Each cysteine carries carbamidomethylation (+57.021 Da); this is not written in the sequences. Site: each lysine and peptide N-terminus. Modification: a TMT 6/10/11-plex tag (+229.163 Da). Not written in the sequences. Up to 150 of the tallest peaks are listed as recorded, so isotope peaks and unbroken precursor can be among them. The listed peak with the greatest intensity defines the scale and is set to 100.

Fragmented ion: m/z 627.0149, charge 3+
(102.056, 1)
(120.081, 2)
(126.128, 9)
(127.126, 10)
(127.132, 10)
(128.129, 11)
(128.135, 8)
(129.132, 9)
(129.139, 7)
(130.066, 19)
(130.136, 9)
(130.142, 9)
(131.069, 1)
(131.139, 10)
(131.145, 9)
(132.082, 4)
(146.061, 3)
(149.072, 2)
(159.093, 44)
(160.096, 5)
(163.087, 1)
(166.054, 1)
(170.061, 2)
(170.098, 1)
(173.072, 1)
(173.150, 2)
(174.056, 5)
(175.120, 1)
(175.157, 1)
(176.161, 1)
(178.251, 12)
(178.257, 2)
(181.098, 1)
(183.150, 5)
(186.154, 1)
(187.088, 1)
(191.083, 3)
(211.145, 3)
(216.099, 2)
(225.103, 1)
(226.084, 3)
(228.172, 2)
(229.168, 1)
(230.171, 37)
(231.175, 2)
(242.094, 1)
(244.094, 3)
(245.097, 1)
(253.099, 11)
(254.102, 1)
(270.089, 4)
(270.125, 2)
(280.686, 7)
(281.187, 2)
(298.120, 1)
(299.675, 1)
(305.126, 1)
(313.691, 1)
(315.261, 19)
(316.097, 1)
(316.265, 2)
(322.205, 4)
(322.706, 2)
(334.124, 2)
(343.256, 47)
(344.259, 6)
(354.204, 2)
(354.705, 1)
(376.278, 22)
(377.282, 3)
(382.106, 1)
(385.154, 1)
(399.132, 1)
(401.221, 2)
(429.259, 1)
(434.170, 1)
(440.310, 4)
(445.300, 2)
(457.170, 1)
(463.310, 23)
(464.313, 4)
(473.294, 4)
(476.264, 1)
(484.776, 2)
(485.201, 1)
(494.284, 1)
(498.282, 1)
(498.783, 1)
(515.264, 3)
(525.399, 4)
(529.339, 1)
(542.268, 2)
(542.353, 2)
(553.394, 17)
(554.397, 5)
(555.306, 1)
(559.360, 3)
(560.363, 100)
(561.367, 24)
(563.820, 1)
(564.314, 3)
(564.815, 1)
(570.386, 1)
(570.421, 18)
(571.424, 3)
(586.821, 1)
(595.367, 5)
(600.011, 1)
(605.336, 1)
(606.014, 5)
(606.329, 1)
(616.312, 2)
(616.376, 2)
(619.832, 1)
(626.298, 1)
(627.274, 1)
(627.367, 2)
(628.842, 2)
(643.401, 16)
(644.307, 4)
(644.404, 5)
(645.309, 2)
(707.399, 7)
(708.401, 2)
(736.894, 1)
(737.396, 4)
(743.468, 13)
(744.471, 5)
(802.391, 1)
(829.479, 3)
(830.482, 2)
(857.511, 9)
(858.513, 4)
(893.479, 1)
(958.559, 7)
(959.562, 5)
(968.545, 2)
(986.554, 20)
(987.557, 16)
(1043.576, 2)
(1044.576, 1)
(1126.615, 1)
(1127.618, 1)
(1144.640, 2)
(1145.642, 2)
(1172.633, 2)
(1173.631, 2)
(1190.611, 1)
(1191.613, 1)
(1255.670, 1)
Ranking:
1) IPLW(kyn)NEWM(ox)PSK 0.90
PTMs: oxidation to kynurenine on W4 and oxidation on M8 | Formula: C82[13C]8H137N17[15N]2O22S | Calculated monoisotopic mass: 1878.0115 Da | Bonds covered: 10 of 10 | Species: Desulfitobacterium hafniense | Precursor neutral mass: 1878.023 Da
Assignments: 102.056 [imm(E)] | 126.128 [reporter] | 127.126 [reporter] | 127.132 [reporter] | 128.129 [reporter] | 128.135 [reporter] | 129.132 [reporter] | 129.139 [reporter] | 130.136 [reporter] | 130.142 [reporter] | 131.139 [reporter] | 131.145 [reporter] | 159.093 [imm(W)] | 160.096 [imm(W) isotope] | 183.150 [int. PL-CO] | 211.145 [int. PL] | 216.099 [int. NE-CO] | 226.084 [int. NE-H2O] | 230.171 [tag ion] | 231.175 [tag ion isotope] | 244.094 [int. NE] | 245.097 [int. M(ox)P] | 280.686 [y3++] | 281.187 [y3++ isotope] | 305.126 [int. W(kyn)N] | 315.261 [a1] | 316.265 [a1 isotope] | 322.205 [y4-CH4SO++] | 322.706 [y4-CH4SO++ isotope] | 334.124 [int. WM(ox)] | 343.256 [b1] | 344.259 [b1 isotope] | 354.204 [y4++] | 354.705 [y4++ isotope] | 376.278 [y1] | 377.282 [y1 isotope] | 401.221 [int. PLW(kyn)] | 434.170 [int. W(kyn)NE] | 440.310 [b2] | 445.300 [y2-H2O] | 463.310 [y2] | 464.313 [y2 isotope] | 515.264 [int. PLW(kyn)N] | 525.399 [a3] | 542.353 [y3-H2O] | 553.394 [b3] | 554.397 [b3 isotope] | 560.363 [y3] | 561.367 [y3 isotope] | 643.401 [y4-CH4SO] | 644.307 [int. PLW(kyn)NE] | 644.404 [y4-CH4SO isotope] | 645.309 [int. PLW(kyn)NE isotope] | 707.399 [y4] | 708.401 [y4 isotope] | 743.468 [b4] | 744.471 [b4 isotope] | 829.479 [y5-CH4SO] | 830.482 [y5-CH4SO isotope] | 857.511 [b5] | 858.513 [b5 isotope] | 893.479 [y5] | 958.559 [a6] | 959.562 [a6 isotope] | 968.545 [b6-H2O] | 986.554 [b6] | 987.557 [b6 isotope] | 1144.640 [a7] | 1145.642 [a7 isotope] | 1172.633 [b7] | 1173.631 [b7 isotope] | 1255.670 [b8-CH4SO]

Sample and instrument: The sample was obtained from Desulfitobacterium hafniense DCB-2. The sample: strain: DCB-2; material: cells; extract: OFF-Gel peptide fraction; fraction: 07. Peptides were produced with trypsin as the protease. For these measurements the instrument was Orbitrap Fusion Lumos and fragmentation was done by HCD.